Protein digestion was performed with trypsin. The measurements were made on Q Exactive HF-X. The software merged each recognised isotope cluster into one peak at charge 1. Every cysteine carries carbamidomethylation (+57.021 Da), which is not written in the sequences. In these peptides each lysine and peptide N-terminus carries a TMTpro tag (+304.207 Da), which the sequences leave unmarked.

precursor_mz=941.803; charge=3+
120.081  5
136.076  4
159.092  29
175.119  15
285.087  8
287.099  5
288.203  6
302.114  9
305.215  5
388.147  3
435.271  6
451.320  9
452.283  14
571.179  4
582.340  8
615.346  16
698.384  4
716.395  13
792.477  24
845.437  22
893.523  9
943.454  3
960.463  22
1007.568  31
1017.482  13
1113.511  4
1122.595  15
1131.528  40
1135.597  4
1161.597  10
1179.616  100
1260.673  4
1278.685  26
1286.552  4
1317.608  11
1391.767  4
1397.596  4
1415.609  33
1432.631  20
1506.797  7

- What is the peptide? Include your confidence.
  FYTEDGNWDLVGN[Deamidated]NTPIFFIR (confidence 0.95)

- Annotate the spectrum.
  120.081: imm(F)
136.076: imm(Y)
159.092: imm(W)
175.119: y(1)
287.099: DGN internal
288.203: y(2)
302.114: WD internal
305.215: intact tag
388.147: GN[Deamidated]NT internal
435.271: y(3)
452.283: b(1)
582.340: y(4)
615.346: b(2)
698.384: b(3)-H2O
716.395: b(3)
792.477: y(6)
845.437: b(4)
893.523: y(7)
960.463: b(5)
1007.568: y(8)
1017.482: b(6)
1113.511: b(7)-H2O
1122.595: y(9)
1131.528: b(7)
1161.597: y(10)-H2O
1179.616: y(10)
1260.673: y(11)-H2O
1278.685: y(11)
1317.608: b(8)
1391.767: y(12)
1415.609: b(9)-NH3
1432.631: b(9)
1506.797: y(13)

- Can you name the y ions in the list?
  y1, y2, y3, y4, y6, y7, y8, y9, y10, y11, y12 and y13.